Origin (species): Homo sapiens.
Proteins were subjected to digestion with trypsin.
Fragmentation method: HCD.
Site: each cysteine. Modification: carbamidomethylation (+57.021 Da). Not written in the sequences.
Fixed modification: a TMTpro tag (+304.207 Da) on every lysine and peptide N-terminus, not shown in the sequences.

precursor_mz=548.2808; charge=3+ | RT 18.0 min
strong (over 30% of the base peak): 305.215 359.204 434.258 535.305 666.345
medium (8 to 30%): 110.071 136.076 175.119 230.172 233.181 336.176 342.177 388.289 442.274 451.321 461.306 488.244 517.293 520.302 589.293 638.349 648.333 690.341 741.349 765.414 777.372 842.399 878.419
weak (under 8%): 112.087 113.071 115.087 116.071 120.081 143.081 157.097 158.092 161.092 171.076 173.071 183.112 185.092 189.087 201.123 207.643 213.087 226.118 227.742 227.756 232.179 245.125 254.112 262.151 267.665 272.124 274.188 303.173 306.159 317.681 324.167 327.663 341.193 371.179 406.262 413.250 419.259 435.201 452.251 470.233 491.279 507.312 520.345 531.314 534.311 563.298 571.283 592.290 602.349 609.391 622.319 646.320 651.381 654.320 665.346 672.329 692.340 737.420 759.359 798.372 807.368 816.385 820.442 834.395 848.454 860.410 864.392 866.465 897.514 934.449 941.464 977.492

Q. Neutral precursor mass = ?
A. The calculation (m/z − 1.00728) × 3 returns 1641.821 Da.

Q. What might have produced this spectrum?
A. ETMVTSTTEPSR [very strong]

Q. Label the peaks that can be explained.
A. imm(R-NH3) = 112.087, internal-PS-CO = 157.097, y1-NH3 = 158.092, internal-TS-CO = 161.092, internal-TS-H2O = 171.076, y1 = 175.119, internal-VT-H2O = 183.112, internal-PS = 185.092, internal-TS = 189.087, internal-VT = 201.123, y2-NH3 = 245.125, y2 = 262.151, cleaved tag = 305.215, y3-H2O = 341.193, y3-NH3 = 342.177, y3 = 359.204, a1 = 406.262, b1 = 434.258, y4-H2O = 470.233, y4 = 488.244, a2 = 507.312, b2-H2O = 517.293, b2 = 535.305, y5-H2O = 571.283, y5 = 589.293, a3 = 638.349, b3-H2O = 648.333, b3 = 666.345, y6-H2O = 672.329, y6 = 690.341, a4 = 737.420, y7-H2O = 759.359, b4 = 765.414, y7 = 777.372, b5-H2O = 848.454, y8-H2O = 860.410, b5 = 866.465, y8 = 878.419, y9 = 977.492

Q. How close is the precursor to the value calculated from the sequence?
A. The calculated value is m/z 548.2808, and the resulting error is +0.1 ppm.

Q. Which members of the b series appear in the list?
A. b1, b2, b3, b4 and b5.

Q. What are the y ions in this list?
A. y1, y2, y3, y4, y5, y6, y7, y8 and y9.

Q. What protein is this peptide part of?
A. Glucosidase 2 subunit beta (PRKCSH, P14314), residues 488 to 499.